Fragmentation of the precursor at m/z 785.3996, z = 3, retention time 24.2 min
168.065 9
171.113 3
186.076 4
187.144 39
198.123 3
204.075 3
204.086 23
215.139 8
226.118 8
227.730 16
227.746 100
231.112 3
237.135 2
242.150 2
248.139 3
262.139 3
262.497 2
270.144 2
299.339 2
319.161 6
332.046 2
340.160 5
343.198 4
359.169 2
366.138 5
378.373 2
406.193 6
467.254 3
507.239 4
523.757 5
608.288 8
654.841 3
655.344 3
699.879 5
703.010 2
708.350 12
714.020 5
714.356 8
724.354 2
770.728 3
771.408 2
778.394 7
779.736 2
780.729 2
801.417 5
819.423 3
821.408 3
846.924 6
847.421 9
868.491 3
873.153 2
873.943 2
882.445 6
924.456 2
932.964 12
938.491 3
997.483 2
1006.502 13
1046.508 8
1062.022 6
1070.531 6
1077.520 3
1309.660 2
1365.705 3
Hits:
- TLQFTAHRPAGQPQNVTTSGDK (0.99)
Modifications: none; Calculated mass: 2353.1775 Da; Matched intensity: 45%; Backbone bonds with an ion: 13 of 21; Order not fixed by the main ion series: T1-L2, R8-Q12, P13-Q14, N15-V16, D21-K22
Explained peaks: 187.144 -> a2, 215.139 -> b2, 226.118 -> int. PAG, 262.139 -> y2, 319.161 -> y3, 340.160 -> int. PQN, 343.198 -> b3, 406.193 -> y4, 507.239 -> y5, 523.757 -> y10(2+), 608.288 -> y6, 654.841 -> b12(2+), 655.344 -> b12(2+) isotope, 714.020 -> y20(3+), 714.356 -> y20(3+) isotope, 778.394 -> y15(2+), 821.408 -> y8, 846.924 -> y16(2+), 847.421 -> y16(2+) isotope, 873.943 -> b16(2+), 882.445 -> y17(2+), 924.456 -> y18-NH3(2+), 932.964 -> y18(2+), 938.491 -> b8-NH3, 997.483 -> y19-H2O(2+), 1006.502 -> y19(2+), 1046.508 -> y10, 1062.022 -> y20-NH3(2+), 1070.531 -> y20(2+)

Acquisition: The protein sample was treated with trypsin for digestion. Peptide fragmentation: HCD.